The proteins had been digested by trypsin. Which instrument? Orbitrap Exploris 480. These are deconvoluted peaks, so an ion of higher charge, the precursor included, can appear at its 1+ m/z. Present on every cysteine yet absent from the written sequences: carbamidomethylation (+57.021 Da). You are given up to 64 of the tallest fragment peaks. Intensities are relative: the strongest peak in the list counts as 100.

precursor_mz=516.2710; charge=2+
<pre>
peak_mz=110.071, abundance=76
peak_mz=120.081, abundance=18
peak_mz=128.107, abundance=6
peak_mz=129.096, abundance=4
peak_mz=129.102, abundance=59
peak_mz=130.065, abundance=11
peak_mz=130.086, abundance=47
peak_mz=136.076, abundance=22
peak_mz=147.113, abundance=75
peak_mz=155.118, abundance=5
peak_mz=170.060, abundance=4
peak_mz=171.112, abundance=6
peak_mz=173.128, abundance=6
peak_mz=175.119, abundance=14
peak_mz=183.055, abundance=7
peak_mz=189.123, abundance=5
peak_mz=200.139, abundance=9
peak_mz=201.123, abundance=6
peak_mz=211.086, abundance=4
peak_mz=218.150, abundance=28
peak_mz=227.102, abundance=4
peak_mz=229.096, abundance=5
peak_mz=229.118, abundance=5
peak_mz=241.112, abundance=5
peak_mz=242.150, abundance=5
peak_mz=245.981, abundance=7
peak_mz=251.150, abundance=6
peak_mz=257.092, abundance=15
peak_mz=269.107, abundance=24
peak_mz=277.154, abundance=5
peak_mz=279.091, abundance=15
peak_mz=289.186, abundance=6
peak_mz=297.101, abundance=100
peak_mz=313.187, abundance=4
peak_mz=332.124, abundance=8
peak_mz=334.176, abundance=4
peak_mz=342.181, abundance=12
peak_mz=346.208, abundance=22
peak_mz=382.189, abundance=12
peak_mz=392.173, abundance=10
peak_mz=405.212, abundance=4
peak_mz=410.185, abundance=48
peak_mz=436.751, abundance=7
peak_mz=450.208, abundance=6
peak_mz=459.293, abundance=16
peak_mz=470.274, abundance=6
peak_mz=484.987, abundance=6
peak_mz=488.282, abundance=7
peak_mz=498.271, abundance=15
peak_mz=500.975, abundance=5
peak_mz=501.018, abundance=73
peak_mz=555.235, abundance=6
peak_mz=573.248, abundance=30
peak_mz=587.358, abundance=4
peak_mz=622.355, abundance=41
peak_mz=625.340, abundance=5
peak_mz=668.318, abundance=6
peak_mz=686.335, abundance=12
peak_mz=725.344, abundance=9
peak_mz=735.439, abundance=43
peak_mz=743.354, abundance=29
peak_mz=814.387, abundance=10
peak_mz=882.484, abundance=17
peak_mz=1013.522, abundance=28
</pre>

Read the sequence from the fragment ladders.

The 2+ precursor at m/z 516.2710 corresponds to a neutral mass of 1030.527 Da.

y-ion series, C-terminus onward, starting at 19.018 (water plus a proton):
y1 147.113: +128.095 = K
y2 218.150: +71.037 = A
y3 289.186: +71.036 = A
y4 346.208: +57.022 = G
y5 459.293: +113.085 = L/I
y6 622.355: +163.062 = Y
y7 735.439: +113.084 = L/I
The whole peptide (MH+) lies 296.10 above the last y ion, matching an open gap

b ions: N-terminus first, starting mass one proton (1.007):
b ion 297.101: +296.094 = an open gap
b ion 410.185: +113.084 = L/I
b ion 573.248: +163.063 = Y
b ion 686.335: +113.087 = L/I
b ion 743.354: +57.019 = G
b ion 814.387: +71.033 = A
Step from the last b ion to MH+ less water: 199.14 = a gap (could be A + K, in either order)

Putting the steps together: [gap 296.094]LYLGAAK. This is not a full sequence. Any L could be I.

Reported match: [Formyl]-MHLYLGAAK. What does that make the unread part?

Gap 296.094 -> [Formyl]-MH (296.094)
Its calculated mass is 1030.527 Da, and the precursor gives 1030.527.

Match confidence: high
Peak identities: y1 147.113 | y2 218.150 | y3 289.186 | y4 346.208 | y5 459.293 | y6 622.355 | y7 735.439 | y8^2 436.751 | b2 297.101 | b3 410.185 | b4 573.248 | b5 686.335 | b6 743.354 | b7 814.387 | y1-18 129.102 | y1-17 130.086 | y2-18 200.139 | y2-17 201.123 | b2-18 279.091 | b3-18 392.173 | b4-18 555.235 | b5-18 668.318 | b6-18 725.344 | a2 269.107 | a3 382.189 | int. LG 171.112 | int. LGA 242.150 | int. HL 251.150 | int. LY 277.154 | int. LGAA 313.187 | int. YLG 334.176 | int. YLGA 405.212 | H immonium 110.071 | Y immonium 136.076